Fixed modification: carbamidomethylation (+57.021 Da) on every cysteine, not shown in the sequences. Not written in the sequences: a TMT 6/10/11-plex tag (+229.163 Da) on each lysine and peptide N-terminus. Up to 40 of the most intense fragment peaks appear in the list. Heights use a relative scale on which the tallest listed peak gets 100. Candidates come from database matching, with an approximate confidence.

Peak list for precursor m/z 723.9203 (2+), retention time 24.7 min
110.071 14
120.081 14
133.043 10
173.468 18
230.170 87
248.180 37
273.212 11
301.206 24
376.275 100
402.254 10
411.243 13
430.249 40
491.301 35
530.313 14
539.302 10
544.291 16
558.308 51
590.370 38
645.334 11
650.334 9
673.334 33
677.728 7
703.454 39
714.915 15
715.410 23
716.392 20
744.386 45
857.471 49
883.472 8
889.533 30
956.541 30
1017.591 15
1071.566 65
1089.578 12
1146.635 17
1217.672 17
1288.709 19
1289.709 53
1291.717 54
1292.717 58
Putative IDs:
  AEQWLVDK (prob. 99%)
Mods: only the fixed ones
Molecular formula: C61[13C]8H109N13[15N]2O18
Precursor error: -1.6 ppm
Intensity explained: 65%
Bond coverage: 7 of 7
Species: Chaetomium thermophilum
Neutral mass: 1445.826 Da
What each peak is:
110.071 14 none
120.081 14 none
133.043 10 none
173.468 18 none
230.170 87 tag ion
248.180 37 none
273.212 11 a1
301.206 24 b1
376.275 100 y1
402.254 10 a2
411.243 13 none
430.249 40 b2
491.301 35 y2
530.313 14 a3
539.302 10 none
544.291 16 none
558.308 51 b3
590.370 38 y3
645.334 11 none
650.334 9 none
673.334 33 none
677.728 7 none
703.454 39 y4
714.915 15 precursor-H2O(2+)
715.410 23 precursor-NH3(2+)
716.392 20 a4
744.386 45 b4
857.471 49 b5
883.472 8 none
889.533 30 y5
956.541 30 b6
1017.591 15 y6
1071.566 65 b7
1089.578 12 none
1146.635 17 y7
1217.672 17 none
1288.709 19 none
1289.709 53 none
1291.717 54 none
1292.717 58 none

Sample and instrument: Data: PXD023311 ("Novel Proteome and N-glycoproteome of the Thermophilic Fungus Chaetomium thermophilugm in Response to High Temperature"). The sample was obtained from Thermochaetoides thermophila. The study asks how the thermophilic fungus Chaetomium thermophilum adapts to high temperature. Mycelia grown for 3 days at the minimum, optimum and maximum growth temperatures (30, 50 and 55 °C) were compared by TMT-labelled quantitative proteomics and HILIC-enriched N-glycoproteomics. Experimental condition: strain: CGMCC 3.17990; material: mycelium; medium: CCM medium; time: 3 days growth; temperature: 30, 50 and 55 °C mixed in one TMT set; fraction: 1. Peptides were produced with trypsin as the protease. The fragmentation method was HCD, and the measurements were made on Q Exactive Plus.